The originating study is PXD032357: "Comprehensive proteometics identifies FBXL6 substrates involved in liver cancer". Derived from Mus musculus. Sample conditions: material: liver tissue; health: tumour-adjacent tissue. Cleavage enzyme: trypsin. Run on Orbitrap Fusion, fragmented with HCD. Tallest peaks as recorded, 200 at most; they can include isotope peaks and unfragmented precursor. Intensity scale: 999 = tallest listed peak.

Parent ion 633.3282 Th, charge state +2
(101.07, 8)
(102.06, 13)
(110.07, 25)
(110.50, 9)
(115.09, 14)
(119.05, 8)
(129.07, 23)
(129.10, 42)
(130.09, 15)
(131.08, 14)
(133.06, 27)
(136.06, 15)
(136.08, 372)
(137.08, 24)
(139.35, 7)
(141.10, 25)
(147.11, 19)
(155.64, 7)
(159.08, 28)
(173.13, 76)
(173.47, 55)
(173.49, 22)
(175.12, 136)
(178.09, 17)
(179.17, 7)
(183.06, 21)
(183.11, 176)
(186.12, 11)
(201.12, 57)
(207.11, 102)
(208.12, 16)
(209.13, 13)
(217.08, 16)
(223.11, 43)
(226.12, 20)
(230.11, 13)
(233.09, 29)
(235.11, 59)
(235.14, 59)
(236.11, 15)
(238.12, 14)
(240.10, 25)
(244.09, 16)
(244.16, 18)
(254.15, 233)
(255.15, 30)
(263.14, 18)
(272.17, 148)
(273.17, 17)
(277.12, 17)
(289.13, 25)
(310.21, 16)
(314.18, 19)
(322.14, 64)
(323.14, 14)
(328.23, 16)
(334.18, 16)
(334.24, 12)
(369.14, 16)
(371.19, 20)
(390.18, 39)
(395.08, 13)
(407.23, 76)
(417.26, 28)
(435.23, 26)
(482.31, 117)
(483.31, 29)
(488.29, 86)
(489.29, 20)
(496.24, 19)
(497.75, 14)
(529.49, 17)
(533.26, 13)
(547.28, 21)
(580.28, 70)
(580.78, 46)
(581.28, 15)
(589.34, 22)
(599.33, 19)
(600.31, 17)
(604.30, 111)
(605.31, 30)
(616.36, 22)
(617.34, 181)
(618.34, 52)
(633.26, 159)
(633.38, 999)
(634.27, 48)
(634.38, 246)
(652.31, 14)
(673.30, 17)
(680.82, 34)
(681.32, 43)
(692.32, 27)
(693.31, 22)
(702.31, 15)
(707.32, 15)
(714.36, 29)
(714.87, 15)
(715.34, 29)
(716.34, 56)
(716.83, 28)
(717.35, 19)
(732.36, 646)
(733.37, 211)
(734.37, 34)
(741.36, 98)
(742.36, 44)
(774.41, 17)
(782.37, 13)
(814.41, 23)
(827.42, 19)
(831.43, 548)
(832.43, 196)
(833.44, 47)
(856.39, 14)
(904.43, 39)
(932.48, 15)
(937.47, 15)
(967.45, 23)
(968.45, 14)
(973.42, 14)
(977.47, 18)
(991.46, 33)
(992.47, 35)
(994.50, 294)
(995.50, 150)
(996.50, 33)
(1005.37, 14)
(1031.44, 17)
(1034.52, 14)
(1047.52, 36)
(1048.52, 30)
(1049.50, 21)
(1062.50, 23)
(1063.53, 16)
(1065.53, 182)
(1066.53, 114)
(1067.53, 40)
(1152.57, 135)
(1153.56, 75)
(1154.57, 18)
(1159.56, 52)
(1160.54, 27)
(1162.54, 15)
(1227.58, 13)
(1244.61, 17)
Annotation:
175.12	y1+
417.26	y2+
488.29	y3+
617.34	y4+
732.36	y5+
831.43	y6+
994.50	y7+
497.75	y7++
1065.53	y8+
533.26	y8++
1152.57	y9+
201.12	b2+
435.23	b4+
599.33	y4-H2O+
600.31	y4-NH3+
714.36	y5-H2O+
715.34	y5-NH3+
814.41	y6-NH3+
977.47	y7-NH3+
1047.52	y8-H2O+
183.11	b2-H2O+
254.15	b3-H2O+
173.13	a2+
244.16	a3+
407.23	a4+
131.08	int(SA-CO)
159.08	int(SA)
207.11	int(AY-CO)
235.11	int(AY)
235.14	int(YV-CO)
263.14	int(YV)
314.18	int(AK(gg))
322.14	int(SAY)
102.06	imm(E)
136.08	imm(Y)
137.08	imm(Y) isotope
208.12	int(AY-CO) isotope
236.11	int(AY) isotope
323.14	int(SAY) isotope
618.34	y4+ isotope
733.37	y5+ isotope
734.37	y5+ 2nd isotope
832.43	y6+ isotope
833.44	y6+ 2nd isotope
995.50	y7+ isotope
996.50	y7+ 2nd isotope
1048.52	y8-H2O+ isotope
1066.53	y8+ isotope
1067.53	y8+ 2nd isotope
1153.56	y9+ isotope
1154.57	y9+ 2nd isotope
Rank 1: LSAYVDEAK(gg)R
Reliability: secure, 99%
Formula: C54H88N16O19 | Calculated mass: 1264.6412 Da | Precursor error: +0.5 ppm | Intensity explained: 56% | Bond coverage: 9 of 9 | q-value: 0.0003 | Protein match: APOBEC1 complementation factor (A1cf, Q5YD48) | Location: 503-512 | Neutral mass: 1264.642 Da | Order not shown by the fragments: none